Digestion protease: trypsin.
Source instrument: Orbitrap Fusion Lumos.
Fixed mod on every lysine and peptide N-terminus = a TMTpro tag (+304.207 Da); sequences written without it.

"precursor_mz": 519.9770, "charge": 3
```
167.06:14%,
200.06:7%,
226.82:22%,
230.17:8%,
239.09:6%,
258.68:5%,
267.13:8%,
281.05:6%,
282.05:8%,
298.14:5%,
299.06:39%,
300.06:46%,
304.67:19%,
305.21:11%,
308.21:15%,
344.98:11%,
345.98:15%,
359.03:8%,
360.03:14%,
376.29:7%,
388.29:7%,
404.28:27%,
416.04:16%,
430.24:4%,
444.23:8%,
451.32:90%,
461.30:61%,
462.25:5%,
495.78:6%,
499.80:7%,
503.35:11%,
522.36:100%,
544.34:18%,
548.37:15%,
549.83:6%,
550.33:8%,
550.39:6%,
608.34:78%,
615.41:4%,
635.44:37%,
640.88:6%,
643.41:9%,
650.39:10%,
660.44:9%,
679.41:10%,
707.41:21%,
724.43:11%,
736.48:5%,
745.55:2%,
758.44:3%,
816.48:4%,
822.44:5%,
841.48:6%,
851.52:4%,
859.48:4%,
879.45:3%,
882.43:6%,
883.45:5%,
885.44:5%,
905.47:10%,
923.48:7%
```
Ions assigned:
y1: 451.32
y2: 522.36
y3: 635.44
y4: 736.48
y5: 851.52
b1: 404.28
b2: 461.30
b3: 608.34
b4: 707.41
b5: 822.44
b6: 923.48
b3-CH4SO: 544.34
b4-CH4SO: 643.41
b5-CH4SO: 758.44
b6-CH4SO: 859.48
b6-H2O: 905.47
a1: 376.29
a4: 679.41
whole tag: 305.21
Putative peptide: VGM(+15.99)VN(+0.98)TLAK
Confidence: 0.99
Mods: oxidation on M3 and deamidation on N5 | Chemical formula: C56[13C]14H122N12[15N]4O20S | Theoretical neutral mass: 1556.9093 Da | Intensity explained: 54% | Cleavages seen: 8 of 8 | Precursor neutral mass: 1556.909 Da